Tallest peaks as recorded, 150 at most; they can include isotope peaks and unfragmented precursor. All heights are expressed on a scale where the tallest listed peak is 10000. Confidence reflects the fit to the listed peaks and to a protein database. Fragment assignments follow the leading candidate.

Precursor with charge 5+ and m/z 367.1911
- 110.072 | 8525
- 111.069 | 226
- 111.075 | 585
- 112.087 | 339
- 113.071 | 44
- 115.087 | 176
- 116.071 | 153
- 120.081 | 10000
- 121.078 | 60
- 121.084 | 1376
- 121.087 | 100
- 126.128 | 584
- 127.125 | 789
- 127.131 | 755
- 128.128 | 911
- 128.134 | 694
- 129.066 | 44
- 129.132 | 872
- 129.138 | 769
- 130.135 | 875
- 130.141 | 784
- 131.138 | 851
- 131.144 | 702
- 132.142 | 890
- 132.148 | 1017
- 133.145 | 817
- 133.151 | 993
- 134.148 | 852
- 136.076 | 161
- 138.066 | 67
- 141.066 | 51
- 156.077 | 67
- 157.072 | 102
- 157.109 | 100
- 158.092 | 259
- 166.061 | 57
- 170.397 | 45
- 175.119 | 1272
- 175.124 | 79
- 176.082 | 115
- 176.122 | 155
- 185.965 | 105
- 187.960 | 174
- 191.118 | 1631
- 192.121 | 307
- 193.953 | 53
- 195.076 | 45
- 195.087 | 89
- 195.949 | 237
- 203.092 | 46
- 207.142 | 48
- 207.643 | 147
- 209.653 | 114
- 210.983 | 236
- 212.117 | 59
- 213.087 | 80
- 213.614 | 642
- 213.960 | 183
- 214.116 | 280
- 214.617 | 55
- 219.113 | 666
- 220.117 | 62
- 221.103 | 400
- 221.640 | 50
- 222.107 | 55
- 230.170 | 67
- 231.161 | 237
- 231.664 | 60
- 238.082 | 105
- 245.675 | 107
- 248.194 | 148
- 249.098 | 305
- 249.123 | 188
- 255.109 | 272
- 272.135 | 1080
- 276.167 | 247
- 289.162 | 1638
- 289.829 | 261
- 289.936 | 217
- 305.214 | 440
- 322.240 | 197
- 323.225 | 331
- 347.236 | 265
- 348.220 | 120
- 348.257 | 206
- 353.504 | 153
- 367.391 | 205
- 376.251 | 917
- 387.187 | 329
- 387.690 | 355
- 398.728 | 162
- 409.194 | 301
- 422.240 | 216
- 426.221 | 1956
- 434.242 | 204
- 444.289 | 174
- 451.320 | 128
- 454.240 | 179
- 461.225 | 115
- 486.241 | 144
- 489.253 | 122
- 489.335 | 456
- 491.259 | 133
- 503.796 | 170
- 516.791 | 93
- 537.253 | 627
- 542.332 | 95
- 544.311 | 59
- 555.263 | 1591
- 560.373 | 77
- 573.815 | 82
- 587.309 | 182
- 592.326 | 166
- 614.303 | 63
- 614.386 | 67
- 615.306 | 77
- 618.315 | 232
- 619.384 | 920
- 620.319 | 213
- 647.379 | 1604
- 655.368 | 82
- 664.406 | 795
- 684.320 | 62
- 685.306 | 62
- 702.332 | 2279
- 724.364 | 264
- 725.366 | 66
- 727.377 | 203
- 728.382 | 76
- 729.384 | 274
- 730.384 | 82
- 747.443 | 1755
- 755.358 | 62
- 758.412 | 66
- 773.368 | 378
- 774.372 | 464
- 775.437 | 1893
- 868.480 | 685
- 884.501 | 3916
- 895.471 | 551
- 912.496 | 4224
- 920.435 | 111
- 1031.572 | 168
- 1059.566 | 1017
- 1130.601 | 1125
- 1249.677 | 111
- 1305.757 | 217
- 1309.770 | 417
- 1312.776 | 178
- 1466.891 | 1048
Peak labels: 175.119 = y1 +R, 289.162 = y2 +N, 426.221 = y3 +H, 213.614 = y3(2+), 555.263 = y4 +E, 702.332 = y5 +F, 773.368 = y6 +A, 387.187 = y6(2+), 920.435 = y7 +F, 231.161 = b1(2+) +[TMTpro]-R, 647.379 = b3 +GE, 775.437 = b4 +Q, 912.496 = b5 +H, 1059.566 = b6 +F, 1130.601 = b7 +A, 157.109 = y1-H2O, 158.092 = y1-NH3, 272.135 = y2-NH3, 409.194 = y3-NH3, 537.253 = y4-H2O, 684.320 = y5-H2O, 685.306 = y5-NH3, 755.358 = y6-H2O, 758.412 = b4-NH3, 895.471 = b5-NH3, 619.384 = a3, 747.443 = a4, 884.501 = a5, 1031.572 = a6, 191.118 = internal-FA-CO, 219.113 = internal-FA, 110.072 = immonium H, 112.087 = immonium R-NH3, 120.081 = immonium F, 305.214 = tag ion, 126.128 = reporter ion, 127.125 = reporter ion, 127.131 = reporter ion, 128.128 = reporter ion, 128.134 = reporter ion, 129.132 = reporter ion, 129.138 = reporter ion, 130.135 = reporter ion, 130.141 = reporter ion, 131.138 = reporter ion, 131.144 = reporter ion, 132.142 = reporter ion, 132.148 = reporter ion, 133.145 = reporter ion, 133.151 = reporter ion, 134.148 = reporter ion, 111.075 = immonium H isotope, 121.084 = immonium F isotope, 176.122 = y1 isotope, 192.121 = internal-FA-CO isotope, 214.116 = y3(2+) isotope, 214.617 = y3(2+) 2nd isotope, 220.117 = internal-FA isotope, 231.664 = b1(2+) isotope
Leading candidate: [TMTpro]-RGEQHFAFEHNR
Estimated probability: 99%
Other contenders: nothing close
Error: -0.4 ppm
Share of listed intensity explained: 80%
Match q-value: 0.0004
Species: Python bivittatus
Order not shown by the fragments: G2-E3

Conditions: The sample analysed here came from Python bivittatus. Recorded for this sample: material: heart ventricle tissue; mixed: pooled feeding timepoints (TMT multiplex). Proteins were cut into peptides with trypsin. Acquisition was done on Q Exactive HF-X. Fragment peaks have been charge-reduced to 1+ wherever their charge could be determined.